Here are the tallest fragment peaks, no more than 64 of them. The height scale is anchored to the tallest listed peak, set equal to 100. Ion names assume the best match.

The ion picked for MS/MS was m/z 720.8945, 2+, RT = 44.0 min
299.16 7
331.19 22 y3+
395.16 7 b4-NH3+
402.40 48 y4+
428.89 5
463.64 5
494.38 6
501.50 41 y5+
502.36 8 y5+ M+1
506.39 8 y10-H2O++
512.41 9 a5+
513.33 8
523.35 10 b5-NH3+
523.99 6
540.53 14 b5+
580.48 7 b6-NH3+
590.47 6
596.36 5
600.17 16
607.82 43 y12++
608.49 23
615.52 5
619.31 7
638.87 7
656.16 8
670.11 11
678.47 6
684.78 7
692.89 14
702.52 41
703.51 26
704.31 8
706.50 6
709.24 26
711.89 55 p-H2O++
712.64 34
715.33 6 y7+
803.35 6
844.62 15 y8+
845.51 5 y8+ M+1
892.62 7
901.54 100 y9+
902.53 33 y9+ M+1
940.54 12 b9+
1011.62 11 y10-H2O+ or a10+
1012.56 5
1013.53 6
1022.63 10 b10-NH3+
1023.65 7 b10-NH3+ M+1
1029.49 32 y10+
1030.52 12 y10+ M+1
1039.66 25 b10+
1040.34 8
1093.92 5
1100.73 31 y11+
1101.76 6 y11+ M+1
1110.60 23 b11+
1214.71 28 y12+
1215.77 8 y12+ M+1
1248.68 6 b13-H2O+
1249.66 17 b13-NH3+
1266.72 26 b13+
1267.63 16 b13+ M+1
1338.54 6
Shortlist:
* LINAQGEDVVAGVR | 0.99
Modified residues: none
Calculated mass: 1439.7732 Da
Error: +0.8 ppm
Share of listed intensity explained: 67%
Cleavages seen: 10 of 13
Measured neutral mass: 1439.774 Da
Specificity: one end was not made by the enzyme

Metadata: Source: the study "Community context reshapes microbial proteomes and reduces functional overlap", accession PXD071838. Digested with trypsin. The data were collected using CID fragmentation. Fragment m/z values are accurate only to about 0.5.